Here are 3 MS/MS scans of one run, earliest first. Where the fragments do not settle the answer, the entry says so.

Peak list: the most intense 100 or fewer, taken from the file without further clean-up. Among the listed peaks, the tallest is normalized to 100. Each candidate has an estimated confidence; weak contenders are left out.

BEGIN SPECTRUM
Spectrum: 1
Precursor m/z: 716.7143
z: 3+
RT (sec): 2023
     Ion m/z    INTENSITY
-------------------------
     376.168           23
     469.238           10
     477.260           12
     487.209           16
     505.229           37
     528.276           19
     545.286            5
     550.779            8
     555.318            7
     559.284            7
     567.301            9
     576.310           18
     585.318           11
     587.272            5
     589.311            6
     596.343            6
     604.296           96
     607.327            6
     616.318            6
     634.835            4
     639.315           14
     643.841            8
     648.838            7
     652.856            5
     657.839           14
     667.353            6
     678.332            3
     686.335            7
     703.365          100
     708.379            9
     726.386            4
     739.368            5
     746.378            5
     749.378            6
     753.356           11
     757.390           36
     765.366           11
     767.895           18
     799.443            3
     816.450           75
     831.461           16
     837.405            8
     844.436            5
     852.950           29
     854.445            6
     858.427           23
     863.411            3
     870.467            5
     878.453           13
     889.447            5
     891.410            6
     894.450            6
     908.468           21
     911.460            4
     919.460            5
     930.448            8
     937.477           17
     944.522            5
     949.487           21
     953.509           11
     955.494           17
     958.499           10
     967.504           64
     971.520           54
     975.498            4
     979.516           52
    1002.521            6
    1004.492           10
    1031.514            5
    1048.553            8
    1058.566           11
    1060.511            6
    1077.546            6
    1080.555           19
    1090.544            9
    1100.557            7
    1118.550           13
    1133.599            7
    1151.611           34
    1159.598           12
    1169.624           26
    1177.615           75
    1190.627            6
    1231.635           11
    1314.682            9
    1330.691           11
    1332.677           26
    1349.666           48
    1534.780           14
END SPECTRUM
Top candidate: TLTQGLK[+57.0215]GDPTYLVVENDK
Match probability: 75%
Peak identities: b9-H2O(2+) (477.260); y4 (505.229); b11-H2O(2+) (576.310); b11(2+) (585.318); y5-NH3 (587.272); y10(2+) (589.311); b6-H2O (596.343); y5 (604.296); b12-H2O(2+) (657.839); y6-NH3 (686.335); y6 (703.365); y13(2+) (767.895); y7 (816.450); y15-NH3(2+) (844.436); y15(2+) (852.950); y16-NH3(2+) (908.468); b9-H2O (953.509); y17-H2O(2+) (958.499); y17(2+) (967.504); b9 (971.520); y8 (979.516); y9 (1080.555); b11-H2O (1151.611); y10-H2O (1159.598); b11 (1169.624); y10 (1177.615); b12-H2O (1314.682); b12 (1332.677); y12 (1349.666); y13 (1534.780)

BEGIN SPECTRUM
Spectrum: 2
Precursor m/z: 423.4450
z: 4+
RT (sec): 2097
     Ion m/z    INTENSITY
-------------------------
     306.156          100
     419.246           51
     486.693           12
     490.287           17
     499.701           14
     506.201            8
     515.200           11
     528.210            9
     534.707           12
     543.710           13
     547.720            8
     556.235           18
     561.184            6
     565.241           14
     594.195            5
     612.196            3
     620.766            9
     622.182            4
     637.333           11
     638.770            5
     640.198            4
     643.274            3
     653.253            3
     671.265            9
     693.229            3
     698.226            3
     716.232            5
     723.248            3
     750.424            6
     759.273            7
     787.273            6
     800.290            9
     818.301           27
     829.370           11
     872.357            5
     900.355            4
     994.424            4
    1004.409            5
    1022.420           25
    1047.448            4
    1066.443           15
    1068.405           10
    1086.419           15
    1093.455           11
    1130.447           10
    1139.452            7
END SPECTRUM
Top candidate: EQIFEM[+15.9949]PTGGAAIMR plus an aluminium ion in place of three protons (+23.958 Da), site not determined
Match probability: 40%
Peak identities: y3 (419.246); y4 (490.287); a5 (643.274); b5-H2O (653.253); b5 (671.265); b6-H2O (800.290); b6 (818.301); b10-CH4SO (1066.443); b10 (1130.447)

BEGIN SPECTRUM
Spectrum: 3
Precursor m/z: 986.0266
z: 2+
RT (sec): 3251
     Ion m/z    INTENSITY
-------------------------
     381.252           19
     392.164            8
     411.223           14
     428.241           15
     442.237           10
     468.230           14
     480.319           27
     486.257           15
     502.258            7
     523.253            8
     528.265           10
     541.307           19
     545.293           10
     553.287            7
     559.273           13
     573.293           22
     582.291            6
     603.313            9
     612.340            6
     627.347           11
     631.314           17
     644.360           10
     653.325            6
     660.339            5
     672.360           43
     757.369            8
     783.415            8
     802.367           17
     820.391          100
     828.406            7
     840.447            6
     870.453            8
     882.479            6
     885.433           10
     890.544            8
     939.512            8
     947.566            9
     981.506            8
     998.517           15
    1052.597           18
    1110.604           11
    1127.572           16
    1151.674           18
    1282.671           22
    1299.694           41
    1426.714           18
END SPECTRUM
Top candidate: WAMLAVPGILVPEALGYGN
Match probability: 90%
Peak identities: int(LAVP) (381.252); int(PGILV) (480.319); b4 (502.258); y5 (523.253); a5 (545.293); b5 (573.293); int(PEALGY) (631.314); a6 (644.360); b6 (672.360); y8-H2O (802.367); y8 (820.391); b9 (939.512); b10 (1052.597); b11 (1151.674); y13-NH3 (1282.671); y13 (1299.694)

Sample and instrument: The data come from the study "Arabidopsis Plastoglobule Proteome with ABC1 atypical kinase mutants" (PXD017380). Derived from Arabidopsis thaliana. The proteins were cleaved with trypsin. Spectra from Q Exactive.